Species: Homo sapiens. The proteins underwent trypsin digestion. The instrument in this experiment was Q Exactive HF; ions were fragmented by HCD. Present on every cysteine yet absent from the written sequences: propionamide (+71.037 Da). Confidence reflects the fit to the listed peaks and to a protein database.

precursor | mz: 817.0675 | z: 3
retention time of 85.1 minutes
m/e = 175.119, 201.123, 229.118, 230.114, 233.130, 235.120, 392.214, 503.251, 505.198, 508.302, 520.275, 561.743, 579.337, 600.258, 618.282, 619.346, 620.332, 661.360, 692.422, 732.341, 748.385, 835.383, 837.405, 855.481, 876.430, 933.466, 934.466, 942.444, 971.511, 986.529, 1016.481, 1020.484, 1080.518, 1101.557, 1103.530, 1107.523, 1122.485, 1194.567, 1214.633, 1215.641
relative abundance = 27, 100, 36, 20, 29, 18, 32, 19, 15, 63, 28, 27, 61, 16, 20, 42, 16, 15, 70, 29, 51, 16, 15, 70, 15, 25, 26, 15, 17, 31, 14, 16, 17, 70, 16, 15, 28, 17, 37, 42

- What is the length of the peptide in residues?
  Length: 20 residues.

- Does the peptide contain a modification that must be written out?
  Yes, it has oxidation on M1 and oxidation on M5.

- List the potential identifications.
  M[+15.9949]LDEM[+15.9949]KDNLLLDMYLAPHVR (confidence 99%)

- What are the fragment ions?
  y1 175.119 | y4 508.302 | y5 579.337 | y6 692.422 | y7 855.481 | y8 986.529 | y9 1101.557 | y10 1214.633 | b4 505.198 | b9 1122.485 | b9++ 561.743 | b10++ 618.282 | b12++ 732.341 | a2 233.130 | internal LD-CO 201.123 | internal LD 229.118 | internal PH 235.120 | y10 isotope 1215.641

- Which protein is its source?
  COP9 signalosome complex subunit 1 (GPS1, Q13098), residues 344 to 363.